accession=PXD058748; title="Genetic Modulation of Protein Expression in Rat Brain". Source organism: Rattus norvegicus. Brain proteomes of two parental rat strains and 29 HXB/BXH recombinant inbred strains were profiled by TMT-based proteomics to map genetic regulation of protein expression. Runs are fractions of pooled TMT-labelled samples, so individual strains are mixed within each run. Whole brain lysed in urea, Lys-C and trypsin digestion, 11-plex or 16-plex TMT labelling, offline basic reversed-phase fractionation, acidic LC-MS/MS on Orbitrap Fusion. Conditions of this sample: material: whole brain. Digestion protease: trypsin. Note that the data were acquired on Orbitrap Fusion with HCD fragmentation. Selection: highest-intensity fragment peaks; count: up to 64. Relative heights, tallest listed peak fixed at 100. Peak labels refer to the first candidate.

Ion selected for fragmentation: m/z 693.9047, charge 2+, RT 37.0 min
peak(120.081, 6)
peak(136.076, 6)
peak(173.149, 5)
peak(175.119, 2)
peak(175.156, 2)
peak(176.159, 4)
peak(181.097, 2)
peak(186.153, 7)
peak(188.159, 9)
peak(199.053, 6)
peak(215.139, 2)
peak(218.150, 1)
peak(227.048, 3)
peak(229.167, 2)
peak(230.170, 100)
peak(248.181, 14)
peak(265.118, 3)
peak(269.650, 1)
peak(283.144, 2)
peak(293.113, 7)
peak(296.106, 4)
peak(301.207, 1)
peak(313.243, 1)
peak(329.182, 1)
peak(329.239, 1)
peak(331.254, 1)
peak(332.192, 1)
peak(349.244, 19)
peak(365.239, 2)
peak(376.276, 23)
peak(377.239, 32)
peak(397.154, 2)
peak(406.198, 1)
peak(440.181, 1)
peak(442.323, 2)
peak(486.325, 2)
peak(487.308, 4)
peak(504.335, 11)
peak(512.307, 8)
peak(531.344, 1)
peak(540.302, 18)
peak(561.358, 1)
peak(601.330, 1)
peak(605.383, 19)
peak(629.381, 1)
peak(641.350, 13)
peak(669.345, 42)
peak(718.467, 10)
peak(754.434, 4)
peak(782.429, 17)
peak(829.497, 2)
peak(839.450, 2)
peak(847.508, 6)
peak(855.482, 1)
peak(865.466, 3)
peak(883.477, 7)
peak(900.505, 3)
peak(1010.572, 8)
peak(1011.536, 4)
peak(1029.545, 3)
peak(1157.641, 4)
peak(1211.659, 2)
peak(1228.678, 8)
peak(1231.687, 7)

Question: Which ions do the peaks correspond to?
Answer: 230.170 is intact tag; 669.345 is b3; 377.239 is b1; 376.276 is y1; 349.244 is a1; 605.383 is y3; 540.302 is b2; 782.429 is b4; 641.350 is a3; 504.335 is y2; 718.467 is y4; 512.307 is a2; 1010.572 is y6; 883.477 is b5; 293.113 is internal YE; 120.081 is immonium F; 847.508 is y5; 136.076 is immonium Y; 754.434 is a4; 487.308 is y2-17; 1011.536 is b6; 865.466 is b5-18; 265.118 is internal YE-28; 486.325 is y2-18; 829.497 is y5-18; 215.139 is internal LT; 406.198 is internal YEL; 855.482 is a5

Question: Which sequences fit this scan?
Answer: [+229.1629]-FYELTQK[+229.1629]
Probability: 99%

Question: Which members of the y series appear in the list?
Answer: y1, y2, y3, y4, y5 and y6.